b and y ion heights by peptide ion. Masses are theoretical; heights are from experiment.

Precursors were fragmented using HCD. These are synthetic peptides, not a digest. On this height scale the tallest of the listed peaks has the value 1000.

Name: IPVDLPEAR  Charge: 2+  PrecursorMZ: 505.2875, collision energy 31
1. 211.144;110 b2
2. 246.156;130 y2
3. 310.213;10 b3
4. 425.239;120 b4
5. 448.745;1000 y8++
6. 472.251;300 y4
7. 538.324;20 b5
8. 585.336;240 y5
9. 700.362;590 y6
10. 799.431;340 y7
11. 896.484;200 y8

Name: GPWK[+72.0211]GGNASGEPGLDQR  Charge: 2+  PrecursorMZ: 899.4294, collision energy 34
1. 155.081;235 b2
2. 175.119;209 y1
3. 303.178;869 y2
4. 341.161;257 b3
5. 418.204;58 y3
6. 541.277;101 b4
7. 685.363;716 y6
8. 729.353;34 y14++
9. 871.427;182 y8
10. 958.459;203 y9
11. 1029.496;180 y10
12. 1143.539;95 y11
13. 1200.560;217 y12
14. 1257.582;1000 y13
15. 1457.698;231 y14
16. 1643.777;96 y15

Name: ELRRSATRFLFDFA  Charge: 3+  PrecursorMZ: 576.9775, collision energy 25
1. 237.123;1000 y2
2. 278.172;333 b4++
3. 746.905;667 b12++
4. 820.439;333 b13++

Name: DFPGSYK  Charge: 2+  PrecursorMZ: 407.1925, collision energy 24
1. 147.113;30 y1
2. 263.103;120 b2
3. 276.145;490 y5++
4. 310.176;30 y2
5. 349.679;10 y6++
6. 397.208;20 y3
7. 454.230;100 y4
8. 551.282;1000 y5